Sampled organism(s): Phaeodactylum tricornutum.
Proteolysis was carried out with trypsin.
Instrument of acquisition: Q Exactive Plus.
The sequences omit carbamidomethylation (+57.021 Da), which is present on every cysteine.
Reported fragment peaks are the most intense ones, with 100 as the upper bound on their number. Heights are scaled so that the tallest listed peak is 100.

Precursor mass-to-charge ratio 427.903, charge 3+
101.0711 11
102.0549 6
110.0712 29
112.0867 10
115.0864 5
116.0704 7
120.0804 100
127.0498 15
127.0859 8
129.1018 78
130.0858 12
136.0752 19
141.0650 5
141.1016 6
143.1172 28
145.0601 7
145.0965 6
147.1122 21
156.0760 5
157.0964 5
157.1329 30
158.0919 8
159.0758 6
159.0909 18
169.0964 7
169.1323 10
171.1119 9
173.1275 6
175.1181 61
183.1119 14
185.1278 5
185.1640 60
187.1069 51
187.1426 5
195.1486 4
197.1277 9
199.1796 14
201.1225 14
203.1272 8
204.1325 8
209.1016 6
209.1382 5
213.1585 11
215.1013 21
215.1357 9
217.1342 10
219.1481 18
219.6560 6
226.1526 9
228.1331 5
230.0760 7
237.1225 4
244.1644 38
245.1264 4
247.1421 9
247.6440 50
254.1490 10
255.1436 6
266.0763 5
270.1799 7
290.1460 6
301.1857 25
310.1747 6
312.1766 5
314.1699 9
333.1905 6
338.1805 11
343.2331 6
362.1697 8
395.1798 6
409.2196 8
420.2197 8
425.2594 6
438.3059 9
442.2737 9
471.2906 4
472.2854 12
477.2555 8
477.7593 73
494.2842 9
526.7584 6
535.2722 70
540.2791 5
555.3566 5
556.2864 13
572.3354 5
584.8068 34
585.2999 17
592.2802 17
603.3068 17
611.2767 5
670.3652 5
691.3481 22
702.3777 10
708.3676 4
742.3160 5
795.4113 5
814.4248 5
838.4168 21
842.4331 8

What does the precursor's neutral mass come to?
First m/z − 1.00728, then × 3: 1280.687 Da.

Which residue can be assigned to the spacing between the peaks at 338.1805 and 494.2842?
Delta = 156.1037; match: arginine (R) (residue mass 156.1011).

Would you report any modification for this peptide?
The answer is no.

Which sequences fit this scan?
IVDVFVDRYR [near certain, 99%]

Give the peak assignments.
112.0867 -> Imm-R-NH3; 120.0804 -> Imm-F; 136.0752 -> Imm-Y; 158.0919 -> y1-NH3; 175.1181 -> y1; 185.1640 -> a2; 187.1069 -> internal VD-CO; 195.1486 -> b2-H2O; 213.1585 -> b2; 215.1013 -> internal VD; 219.1481 -> internal VF-CO; 247.1421 -> internal VF; 247.6440 -> y3++; 310.1747 -> b3-H2O; 314.1699 -> internal VDV; 338.1805 -> y2; 362.1697 -> internal DVF; 477.2555 -> y3-NH3; 477.7593 -> y7++; 494.2842 -> y3; 526.7584 -> y8-NH3++; 535.2722 -> y8++; 584.8068 -> y9++; 592.2802 -> y4-NH3; 691.3481 -> y5-NH3; 838.4168 -> y6-NH3

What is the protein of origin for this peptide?
Uncharacterized protein (PTTT1_LOCUS42662, A0A8J9TK28), residues 28 to 37.

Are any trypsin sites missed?
Yes; the enzyme missed 1, after R8.

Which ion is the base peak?
That's Imm-F at m/z 120.0804, in other words the immonium ion of phenylalanine.